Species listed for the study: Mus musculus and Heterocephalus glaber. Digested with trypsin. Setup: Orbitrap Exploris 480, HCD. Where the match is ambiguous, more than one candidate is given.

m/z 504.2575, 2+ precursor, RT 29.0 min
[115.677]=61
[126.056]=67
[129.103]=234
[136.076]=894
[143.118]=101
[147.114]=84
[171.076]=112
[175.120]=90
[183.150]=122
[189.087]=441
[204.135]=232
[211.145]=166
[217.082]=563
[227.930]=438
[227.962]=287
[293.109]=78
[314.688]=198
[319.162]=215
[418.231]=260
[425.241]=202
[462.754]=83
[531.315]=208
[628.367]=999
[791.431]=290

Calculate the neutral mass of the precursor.
The value is 1006.500 Da, the product of (m/z − 1.00728) and 2.

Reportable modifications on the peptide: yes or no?
Negative.

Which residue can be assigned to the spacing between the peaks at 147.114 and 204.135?
gap=57.021; residue=glycine (G); residue mass=57.021

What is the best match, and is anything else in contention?
1. SEYPLVDGK - probable, 90%
2. SEYPIVDGK - outside chance, 5%
Leucine and isoleucine cannot be told apart here.

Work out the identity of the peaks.
129.103 = y1-H2O+, 136.076 = immonium Y, 147.114 = y1+, 183.150 = internal-PL-CO, 189.087 = a2+, 204.135 = y2+, 211.145 = internal-PL, 217.082 = b2+, 314.688 = y6++, 319.162 = y3+, 418.231 = y4+, 425.241 = internal-PLVD, 531.315 = y5+, 628.367 = y6+, 791.431 = y7+

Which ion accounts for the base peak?
At m/z 628.367: y6+, corresponding to the last 6 residues (PLVDGK), charge 1+.

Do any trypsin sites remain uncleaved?
It has none.

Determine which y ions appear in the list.
y1, y2, y3, y4, y5, y6 and y7.